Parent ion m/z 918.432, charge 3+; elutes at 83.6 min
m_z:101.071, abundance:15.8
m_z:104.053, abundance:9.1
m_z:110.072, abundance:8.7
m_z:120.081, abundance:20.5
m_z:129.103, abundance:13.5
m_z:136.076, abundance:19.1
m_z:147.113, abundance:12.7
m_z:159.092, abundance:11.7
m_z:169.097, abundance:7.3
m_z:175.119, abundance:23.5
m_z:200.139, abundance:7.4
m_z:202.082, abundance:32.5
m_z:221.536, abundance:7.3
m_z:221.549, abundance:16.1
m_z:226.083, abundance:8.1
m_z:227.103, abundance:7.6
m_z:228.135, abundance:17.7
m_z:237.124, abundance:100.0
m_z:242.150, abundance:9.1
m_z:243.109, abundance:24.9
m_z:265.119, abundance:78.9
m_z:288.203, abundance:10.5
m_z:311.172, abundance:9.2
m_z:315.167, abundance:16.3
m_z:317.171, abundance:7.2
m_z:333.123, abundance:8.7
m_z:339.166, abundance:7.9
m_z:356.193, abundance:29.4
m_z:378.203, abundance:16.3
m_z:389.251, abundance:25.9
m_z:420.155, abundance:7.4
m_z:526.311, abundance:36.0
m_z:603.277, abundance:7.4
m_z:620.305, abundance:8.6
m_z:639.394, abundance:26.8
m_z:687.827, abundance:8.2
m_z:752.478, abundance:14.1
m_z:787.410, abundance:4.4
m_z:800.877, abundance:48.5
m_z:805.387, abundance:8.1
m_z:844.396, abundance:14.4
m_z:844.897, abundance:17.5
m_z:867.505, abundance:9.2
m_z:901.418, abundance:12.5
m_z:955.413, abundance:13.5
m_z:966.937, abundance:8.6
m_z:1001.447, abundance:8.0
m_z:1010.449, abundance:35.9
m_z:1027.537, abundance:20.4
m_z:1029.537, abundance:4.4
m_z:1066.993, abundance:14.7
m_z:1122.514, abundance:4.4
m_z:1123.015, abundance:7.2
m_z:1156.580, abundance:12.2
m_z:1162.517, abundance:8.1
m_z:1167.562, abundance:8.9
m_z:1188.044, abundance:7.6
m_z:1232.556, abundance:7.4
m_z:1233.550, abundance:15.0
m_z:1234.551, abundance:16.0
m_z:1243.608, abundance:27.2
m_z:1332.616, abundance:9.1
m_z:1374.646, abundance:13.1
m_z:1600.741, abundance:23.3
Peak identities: a2+ 237.124, b2+ 265.119, y13++ 800.877, y4+ 526.311, y17++ 1010.449, internal NS 202.082, internal INQ 356.193, y10+ 1243.608, y5+ 639.394, y3+ 389.251, internal NQ 243.109, y1+ 175.119, y13+ 1600.741, y8+ 1027.537, imm Y 136.076, internal IN 228.135, y14++ iso1 844.897, b3+ 378.203, b11-NH3+ iso2 1234.551, imm Q 101.071, b11-NH3+ iso1 1233.550, y18++ 1066.993, y14++ 844.396, y6+ 752.478, y11+ 1374.646, y15++ 901.418, y9+ 1156.580, y2+ 288.203, y7+ 867.505, imm M 104.053, internal QL 242.150, imm H 110.072, internal SMN 333.123, y16++ 966.937, b5+ 620.305, y11++ 687.827, y17-H2O++ 1001.447, internal PE 227.103, y20++ 1188.044, internal SMNS 420.155, b5-NH3+ 603.277, b11-NH3+ 1232.556, internal IN-CO 200.139, y19-NH3++ iso1 1123.015, y19-NH3++ 1122.514
Candidates, best first:
1. TYINQLSMNSPEMSEC[Carbamidomethyl]DILHTLR isolated at M+1: 90%
Modified residues: carbamidomethylation on C16
Molecular formula: C115H186N32O40S3
Explained intensity: 82%
Protein match: E3 ubiquitin-protein ligase UBR4 (UBR4, Q5T4S7)
Location: 1018-1040
Organism: Homo sapiens

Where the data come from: The sample material stems from Homo sapiens. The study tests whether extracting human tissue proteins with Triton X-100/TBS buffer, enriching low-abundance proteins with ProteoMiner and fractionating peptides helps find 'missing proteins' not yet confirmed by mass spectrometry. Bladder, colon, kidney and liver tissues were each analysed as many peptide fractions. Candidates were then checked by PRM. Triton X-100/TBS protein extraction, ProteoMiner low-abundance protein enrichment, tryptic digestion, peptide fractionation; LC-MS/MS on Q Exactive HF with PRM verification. The sample: material: kidney tissue; method: LC-MS/MS, Q Exactive HF. Peptides were generated by digestion with trypsin. Fragmentation was carried out by HCD.